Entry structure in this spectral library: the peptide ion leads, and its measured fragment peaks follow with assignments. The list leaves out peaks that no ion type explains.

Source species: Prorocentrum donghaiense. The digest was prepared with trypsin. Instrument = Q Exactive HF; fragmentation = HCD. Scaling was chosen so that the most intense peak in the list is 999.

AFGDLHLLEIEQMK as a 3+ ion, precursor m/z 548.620
101.071 36 immonium Q;
102.055 32 immonium E;
104.053 36 immonium M;
110.071 223 immonium H;
120.081 999 immonium F;
129.102 85 y1-H2O;
130.086 58 y1-NH3;
147.112 86 y1;
191.118 475 a2;
199.180 29 internal LL-CO;
215.139 25 internal LE-CO;
219.113 69 b2;
223.155 43 internal LH-CO;
227.175 21 internal LL;
240.097 18 internal EQ-H2O;
243.134 28 internal LE;
251.150 97 internal LH;
258.108 15 internal EQ;
278.152 66 y2;
286.139 13 internal GDL;
320.125 24 internal FGD;
356.217 21 internal LLE;
364.234 35 internal LHL;
371.191 16 internal IEQ;
388.201 27 y3-H2O;
389.185 37 y3-NH3;
406.210 27 y3;
423.198 92 internal GDLH;
517.240 14 y4-H2O;
535.254 42 y4;
570.808 13 y9++;
648.342 42 y5;
777.382 44 y6;
890.464 108 y7;
1003.550 103 y8;
1140.610 22 y9
Confidence: secure

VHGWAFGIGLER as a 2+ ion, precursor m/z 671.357
110.071 641 immonium H;
120.081 101 immonium F;
158.092 35 y1-NH3;
159.091 35 immonium W;
175.119 243 y1;
195.087 237 internal HG;
209.139 305 a2;
237.134 999 b2;
276.141 19 b3-H2O;
294.155 330 b3;
381.165 69 internal HGW;
452.241 24 a4;
474.269 42 y4;
480.235 21 b4;
551.274 28 b5;
644.369 138 y6;
791.441 177 y7;
862.475 304 y8;
1048.552 235 y9;
1088.543 20 y10-NH3;
1105.574 880 y10
Confidence: secure

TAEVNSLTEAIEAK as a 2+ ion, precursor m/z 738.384
102.055 158 immonium E;
129.102 153 y1-H2O;
130.086 72 y1-NH3;
145.097 677 a2;
147.112 105 y1;
155.081 49 b2-H2O;
157.133 17 internal AI-CO;
173.092 999 b2;
185.127 25 internal AI;
200.139 23 y2-H2O;
201.087 129 internal AE;
201.123 191 y2-NH3;
202.082 25 internal NS;
211.108 60 internal EV-H2O;
213.086 15 internal TE-H2O;
214.118 52 internal VN;
218.149 174 y2;
229.118 109 internal EV;
231.097 16 internal TE;
274.138 47 a3;
284.123 83 b3-H2O;
297.155 19 internal NSL-H2O;
300.155 43 internal AEV;
301.152 14 internal VNS;
302.134 754 b3;
314.170 24 internal EAI;
315.167 44 internal NSL;
325.150 23 internal EVN-H2O;
329.182 144 y3-H2O;
330.165 22 y3-NH3;
343.161 22 internal EVN;
347.192 153 y3;
373.206 53 a4;
383.190 17 b4-H2O;
401.202 90 b4;
415.218 41 internal LTEA;
460.275 127 y4;
531.313 131 y5;
660.355 67 y6;
761.404 268 y7;
874.484 101 y8;
961.519 189 y9;
1057.543 22 y10-H2O;
1075.563 301 y10;
1174.629 138 y11;
1303.666 23 y12
Confidence: secure

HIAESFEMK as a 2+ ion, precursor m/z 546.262
102.055 195 immonium E;
104.053 246 immonium M;
110.071 999 immonium H;
120.081 322 immonium F;
129.102 716 y1-H2O;
130.086 397 y1-NH3;
147.113 622 y1;
223.155 871 a2;
226.119 56 b4++;
251.150 388 b2;
261.123 50 y2-NH3;
278.153 280 y2;
304.176 67 b3-H2O;
364.148 50 internal ESF;
389.184 73 y3-H2O;
407.195 55 y3;
538.263 30 b5;
641.295 71 y5;
814.375 75 b7;
841.375 227 y7;
954.455 62 y8
Confidence: secure